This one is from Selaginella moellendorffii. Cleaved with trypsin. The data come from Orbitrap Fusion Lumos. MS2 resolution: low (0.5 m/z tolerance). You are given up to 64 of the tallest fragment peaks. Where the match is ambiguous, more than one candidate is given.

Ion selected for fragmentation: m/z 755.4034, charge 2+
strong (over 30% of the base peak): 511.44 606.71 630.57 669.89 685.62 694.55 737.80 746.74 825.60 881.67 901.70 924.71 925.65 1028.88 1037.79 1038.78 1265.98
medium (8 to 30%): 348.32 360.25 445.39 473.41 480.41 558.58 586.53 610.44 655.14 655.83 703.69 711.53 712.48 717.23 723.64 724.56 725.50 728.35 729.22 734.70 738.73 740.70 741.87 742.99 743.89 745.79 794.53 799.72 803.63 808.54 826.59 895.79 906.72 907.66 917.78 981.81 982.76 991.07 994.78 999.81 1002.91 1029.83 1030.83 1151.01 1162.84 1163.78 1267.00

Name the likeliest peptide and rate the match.
LMDIIVNSLYSNK (confidence 99%)

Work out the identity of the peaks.
348.32 y3
360.25 b3
445.39 a4
473.41 b4
511.44 y4
558.58 a5
586.53 b5
685.62 b6
711.53 y6
712.48 y6 isotope
746.74 p-H2O^2
799.72 b7
808.54 y7-NH3
825.60 y7
826.59 y7 isotope
907.66 y8-NH3
924.71 y8
925.65 y8 isotope
981.81 b9-H2O
982.76 b9-NH3
999.81 b9
1037.79 y9
1038.78 y9 isotope
1162.84 b10
1163.78 b10 isotope
1265.98 y11
1267.00 y11 isotope